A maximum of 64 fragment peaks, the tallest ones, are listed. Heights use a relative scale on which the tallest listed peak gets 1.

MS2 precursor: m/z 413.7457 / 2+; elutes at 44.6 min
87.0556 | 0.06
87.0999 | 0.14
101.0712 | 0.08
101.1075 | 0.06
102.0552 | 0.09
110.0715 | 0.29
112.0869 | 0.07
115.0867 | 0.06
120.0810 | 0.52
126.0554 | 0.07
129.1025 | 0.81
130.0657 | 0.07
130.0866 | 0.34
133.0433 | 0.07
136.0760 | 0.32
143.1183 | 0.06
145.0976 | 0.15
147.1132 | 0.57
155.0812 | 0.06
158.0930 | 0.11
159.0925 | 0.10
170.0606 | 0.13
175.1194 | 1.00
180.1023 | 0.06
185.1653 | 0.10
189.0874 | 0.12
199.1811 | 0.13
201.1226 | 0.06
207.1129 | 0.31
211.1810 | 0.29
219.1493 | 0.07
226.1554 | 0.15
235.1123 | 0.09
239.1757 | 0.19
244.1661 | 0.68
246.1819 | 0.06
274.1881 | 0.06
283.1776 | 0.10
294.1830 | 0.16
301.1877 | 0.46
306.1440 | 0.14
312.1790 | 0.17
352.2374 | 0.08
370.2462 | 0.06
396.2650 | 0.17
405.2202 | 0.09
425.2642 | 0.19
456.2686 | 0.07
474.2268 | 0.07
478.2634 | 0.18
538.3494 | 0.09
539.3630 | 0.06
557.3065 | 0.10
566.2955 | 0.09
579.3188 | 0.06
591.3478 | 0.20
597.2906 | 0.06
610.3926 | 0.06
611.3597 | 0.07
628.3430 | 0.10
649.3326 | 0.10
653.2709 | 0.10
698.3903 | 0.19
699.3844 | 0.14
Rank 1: KSAFVFK (fairly high, 95%)
PTMs: none
Molecular formula: C41H63N9O9
Calculated mass: 825.4749 Da
Precursor error: +2.4 ppm
Bond coverage: 4 of 6
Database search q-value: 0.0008
Source protein: beta-glucosidase (A0A8R2C7J1)
Residues: 1058-1064
Order not shown by the fragments: A3-V5
Identified fragments: a(1) = 101.11, imm F = 120.08, y(1)-18 = 129.10, y(1)-17 = 130.09, y(1) = 147.11, y(2) = 294.18, y(5) = 611.36, y(6) = 698.39

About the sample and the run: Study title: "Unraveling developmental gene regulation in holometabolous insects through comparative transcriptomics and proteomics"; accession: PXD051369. Species of origin: Bombyx mori. Developmental time course of the silkworm Bombyx mori covering egg, larval, pupal and adult stages, profiled by paired proteomics and 3' RNA-seq from the same whole-animal samples. Five pooled replicates per timepoint were measured by label-free single-shot proteomics to characterise stage-specific protein dynamics and compare them with transcripts and with Drosophila melanogaster. Conditions of this sample: material: whole animal; time: pupa, day 3 post-pupation; stage: pupa. Digestion protease: trypsin. The mass spectrometer used was Orbitrap Exploris 480, with HCD as the fragmentation method.